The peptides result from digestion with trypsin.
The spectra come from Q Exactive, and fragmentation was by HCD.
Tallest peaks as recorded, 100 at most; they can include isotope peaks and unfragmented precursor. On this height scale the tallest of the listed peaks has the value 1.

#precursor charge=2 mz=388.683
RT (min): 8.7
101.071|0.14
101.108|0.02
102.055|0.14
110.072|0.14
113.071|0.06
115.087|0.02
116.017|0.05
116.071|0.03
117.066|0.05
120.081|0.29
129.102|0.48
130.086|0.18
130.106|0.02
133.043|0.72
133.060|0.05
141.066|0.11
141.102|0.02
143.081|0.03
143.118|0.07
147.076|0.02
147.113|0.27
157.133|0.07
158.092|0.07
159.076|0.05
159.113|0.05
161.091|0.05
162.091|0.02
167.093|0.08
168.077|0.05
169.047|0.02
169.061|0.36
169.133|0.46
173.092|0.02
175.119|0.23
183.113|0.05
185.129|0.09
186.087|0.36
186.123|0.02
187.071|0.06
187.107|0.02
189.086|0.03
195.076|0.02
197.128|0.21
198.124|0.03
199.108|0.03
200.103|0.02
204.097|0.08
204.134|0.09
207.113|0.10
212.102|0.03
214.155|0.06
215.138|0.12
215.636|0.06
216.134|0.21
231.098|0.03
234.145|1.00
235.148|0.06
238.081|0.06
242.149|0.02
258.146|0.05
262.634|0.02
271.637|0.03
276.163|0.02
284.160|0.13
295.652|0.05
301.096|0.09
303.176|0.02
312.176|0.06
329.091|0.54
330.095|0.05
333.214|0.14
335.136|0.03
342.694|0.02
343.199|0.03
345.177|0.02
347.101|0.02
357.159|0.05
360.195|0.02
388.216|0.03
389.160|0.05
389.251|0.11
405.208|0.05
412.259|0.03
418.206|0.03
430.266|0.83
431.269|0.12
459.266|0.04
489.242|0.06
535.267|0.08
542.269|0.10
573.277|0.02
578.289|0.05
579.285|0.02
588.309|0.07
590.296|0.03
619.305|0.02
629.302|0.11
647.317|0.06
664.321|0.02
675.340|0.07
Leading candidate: EGC[Carbamidomethyl]PVSK (99%)
Formula: C31H53N9O12S | Share of listed intensity explained: 54% | Cleavages seen: 6 of 6 | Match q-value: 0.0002 | Observed mass: 775.351 Da | Order not fixed by the main ion series: none
Fragment annotation: 234.145 [y2], 430.266 [y4], 133.043 [imm C(cam)], 329.091 [b3-H2O], 129.102 [y1-H2O], 169.061 [b2-H2O], 147.113 [y1], 216.134 [y2-H2O], 130.086 [y1-NH3], 102.055 [a1], 333.214 [y3], 284.160 [internal PVS], 431.269 [y4 M+1], 629.302 [y6-H2O], 215.636 [y4++], 235.148 [y2 M+1], 647.317 [y6], 187.071 [b2], 159.076 [a2], 357.159 [internal C[Carbamidomethyl]PV], 295.652 [y5++], 330.095 [b3-H2O M+1], 412.259 [y4-H2O], 590.296 [y5], 347.101 [b3], 130.106 [y1-H2O M+1], 101.108 [imm K]